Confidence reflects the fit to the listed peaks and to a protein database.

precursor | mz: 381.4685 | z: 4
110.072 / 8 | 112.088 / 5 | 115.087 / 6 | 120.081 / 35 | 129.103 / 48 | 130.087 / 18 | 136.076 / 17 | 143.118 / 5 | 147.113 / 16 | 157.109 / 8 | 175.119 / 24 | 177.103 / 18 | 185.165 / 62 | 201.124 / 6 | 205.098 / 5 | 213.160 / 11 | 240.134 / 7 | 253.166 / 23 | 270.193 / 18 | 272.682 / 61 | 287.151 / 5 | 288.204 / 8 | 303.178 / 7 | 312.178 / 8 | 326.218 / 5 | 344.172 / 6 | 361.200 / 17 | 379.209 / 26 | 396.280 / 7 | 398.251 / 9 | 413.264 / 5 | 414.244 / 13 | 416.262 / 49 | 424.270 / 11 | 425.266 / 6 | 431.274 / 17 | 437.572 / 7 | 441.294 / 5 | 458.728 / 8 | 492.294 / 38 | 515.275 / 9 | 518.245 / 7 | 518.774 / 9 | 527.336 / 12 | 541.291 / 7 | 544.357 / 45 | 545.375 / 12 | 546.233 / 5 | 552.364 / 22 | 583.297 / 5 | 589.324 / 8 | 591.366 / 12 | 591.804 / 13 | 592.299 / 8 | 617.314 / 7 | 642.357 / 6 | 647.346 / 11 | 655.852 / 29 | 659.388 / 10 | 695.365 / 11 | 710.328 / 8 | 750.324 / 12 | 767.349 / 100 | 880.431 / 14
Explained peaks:
immonium R-NH3	112.088
immonium F	120.081
y_1-H2O	129.103
y_1-NH3	130.087
immonium Y	136.076
y_1	147.113
a_2	185.165
b_2	213.160
y_4 2+	272.682
int(GFR)	361.200
int(LRQ)	398.251
y_3-H2O	413.264
y_3-NH3	414.244
y_3	431.274
y_10 3+	437.572
y_4-NH3	527.336
y_4	544.357
y_5-NH3	642.357
y_10-NH3 2+	647.346
y_10 2+	655.852
y_5	659.388
Best match: VLGFRYQDLRQK (strong, 90%)
Modifications: none | Mass error: +2.2 ppm | Matched intensity: 44% | Backbone bonds with an ion: 5 of 11 | Protein match: KICSTOR complex protein kaptin (KPTN, Q9Y664) | Observed mass: 1521.845 Da | Residues whose order the peaks leave open: V1-L2, G3-Q7, R10-Q11

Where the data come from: Organism of origin: Homo sapiens. Peptides were produced with trypsin as the protease. The data were collected using HCD fragmentation.